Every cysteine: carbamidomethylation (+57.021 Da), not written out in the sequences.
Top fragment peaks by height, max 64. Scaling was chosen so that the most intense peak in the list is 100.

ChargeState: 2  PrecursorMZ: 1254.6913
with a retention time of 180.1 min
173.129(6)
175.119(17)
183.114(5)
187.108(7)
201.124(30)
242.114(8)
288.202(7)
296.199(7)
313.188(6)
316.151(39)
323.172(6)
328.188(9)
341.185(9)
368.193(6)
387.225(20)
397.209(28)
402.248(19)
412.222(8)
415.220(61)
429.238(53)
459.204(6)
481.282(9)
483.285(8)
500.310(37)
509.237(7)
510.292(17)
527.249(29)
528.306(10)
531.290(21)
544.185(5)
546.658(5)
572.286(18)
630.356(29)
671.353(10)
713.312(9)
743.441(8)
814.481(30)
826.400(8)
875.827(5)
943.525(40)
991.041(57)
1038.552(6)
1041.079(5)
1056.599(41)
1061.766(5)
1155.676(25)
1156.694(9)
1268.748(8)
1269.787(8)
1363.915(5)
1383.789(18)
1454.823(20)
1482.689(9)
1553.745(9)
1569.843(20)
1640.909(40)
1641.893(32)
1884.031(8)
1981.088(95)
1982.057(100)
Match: ISLDVPGSVADADLVIEAIVENLR
How sure: near certain
Modifications: none
Calculated mass: 2507.3483 Da
Explained intensity: 71%
Bond coverage: 19 of 23
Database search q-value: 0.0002
From protein: 3-hydroxyacyl-CoA dehydrogenase (NEMVEDRAFT_v1g200530, A7RQC1)
Location: 118-141
Organism: Nematostella vectensis
Observed mass: 2507.368 Da
Residues whose order the peaks leave open: I1-S2, L3-D4, G7-V9
Annotated peaks:
* 173.129 = a2
* 175.119 = y1
* 183.114 = b2-H2O
* 187.108 = SV internal
* 201.124 = b2
* 242.114 = PGS internal
* 288.202 = y2
* 296.199 = b3-H2O
* 316.151 = SLD internal
* 328.188 = LDV internal
* 341.185 = VPGS internal
* 402.248 = y3
* 412.222 = PGSVA internal
* 415.220 = SLDV internal
* 429.238 = b4
* 500.310 = a5
* 510.292 = b5-H2O
* 527.249 = PGSVAD internal
* 528.306 = b5
* 531.290 = y4
* 630.356 = y5
* 743.441 = y6
* 814.481 = y7
* 943.525 = y8
* 991.041 = y19++
* 1056.599 = y9
* 1155.676 = y10
* 1268.748 = y11
* 1383.789 = y12
* 1454.823 = y13
* 1569.843 = y14
* 1640.909 = y15
* 1884.031 = y18
* 1981.088 = y19

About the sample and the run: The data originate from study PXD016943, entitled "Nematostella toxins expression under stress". The sample comes from Nematostella vectensis. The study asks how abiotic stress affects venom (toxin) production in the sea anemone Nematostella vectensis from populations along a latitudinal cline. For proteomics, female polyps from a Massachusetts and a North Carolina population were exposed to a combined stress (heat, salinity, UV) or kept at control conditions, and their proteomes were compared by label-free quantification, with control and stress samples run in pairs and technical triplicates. Digest: trypsin. The spectra come from Q Exactive, and fragmentation was by HCD.